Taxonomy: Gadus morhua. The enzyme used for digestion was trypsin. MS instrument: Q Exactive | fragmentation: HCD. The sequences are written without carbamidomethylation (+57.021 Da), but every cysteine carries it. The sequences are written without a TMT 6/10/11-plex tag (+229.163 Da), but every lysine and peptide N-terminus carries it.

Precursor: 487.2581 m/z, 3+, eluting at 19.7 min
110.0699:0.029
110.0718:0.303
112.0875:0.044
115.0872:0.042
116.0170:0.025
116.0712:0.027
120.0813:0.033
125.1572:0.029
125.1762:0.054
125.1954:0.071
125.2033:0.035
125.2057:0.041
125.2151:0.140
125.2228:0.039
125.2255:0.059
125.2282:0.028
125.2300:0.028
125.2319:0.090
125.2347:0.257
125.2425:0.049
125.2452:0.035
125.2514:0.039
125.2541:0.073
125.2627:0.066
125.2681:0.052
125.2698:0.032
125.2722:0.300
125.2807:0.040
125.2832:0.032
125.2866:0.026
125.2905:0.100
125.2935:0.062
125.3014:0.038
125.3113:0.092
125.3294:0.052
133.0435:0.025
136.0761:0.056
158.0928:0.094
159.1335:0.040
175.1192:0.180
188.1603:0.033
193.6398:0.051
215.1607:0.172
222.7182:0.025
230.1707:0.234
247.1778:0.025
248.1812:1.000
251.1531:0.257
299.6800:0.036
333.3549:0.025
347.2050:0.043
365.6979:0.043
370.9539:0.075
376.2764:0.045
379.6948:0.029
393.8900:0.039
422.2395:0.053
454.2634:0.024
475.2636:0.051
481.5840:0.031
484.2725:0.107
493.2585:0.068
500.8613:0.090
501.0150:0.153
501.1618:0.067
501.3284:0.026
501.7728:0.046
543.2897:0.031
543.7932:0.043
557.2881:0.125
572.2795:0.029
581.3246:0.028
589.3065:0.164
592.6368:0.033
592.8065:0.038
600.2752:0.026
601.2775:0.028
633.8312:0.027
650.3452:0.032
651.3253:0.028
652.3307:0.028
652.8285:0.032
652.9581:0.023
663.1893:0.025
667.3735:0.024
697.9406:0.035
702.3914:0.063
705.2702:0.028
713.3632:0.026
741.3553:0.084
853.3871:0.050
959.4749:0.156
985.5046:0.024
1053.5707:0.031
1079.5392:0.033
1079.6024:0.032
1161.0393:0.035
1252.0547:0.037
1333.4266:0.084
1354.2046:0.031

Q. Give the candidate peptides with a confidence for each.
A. RDPCINQATR (confident)

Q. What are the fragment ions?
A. 175.1192 = y1+ | 347.2050 = y3+ | 475.2636 = y4+ | 589.3065 = y5+ | 702.3914 = y6+ | 959.4749 = y8+ | 193.6398 = b1++ | 251.1531 = b2++ | 299.6800 = b3++ | 379.6948 = b4++ | 985.5046 = b6+ | 493.2585 = b6++ | 557.2881 = b7++ | 592.8065 = b8++ | 158.0928 = y1-NH3+ | 572.2795 = y5-NH3+ | 484.2725 = b2-NH3+ | 581.3246 = b3-NH3+ | 741.3553 = b4-NH3+ | 481.5840 = precursor-NH3+++ | 112.0875 = R-NH3 immonium | 133.0435 = C(cam) immonium | 230.1707 = tag ion

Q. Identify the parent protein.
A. C3/C5 convertase (LOC115546677, A0A8C4YX50), residues 623 to 632.

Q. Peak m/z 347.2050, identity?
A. m/z 347.2050 is identified as y3+, representing the last 3 residues (ATR), charge 1+.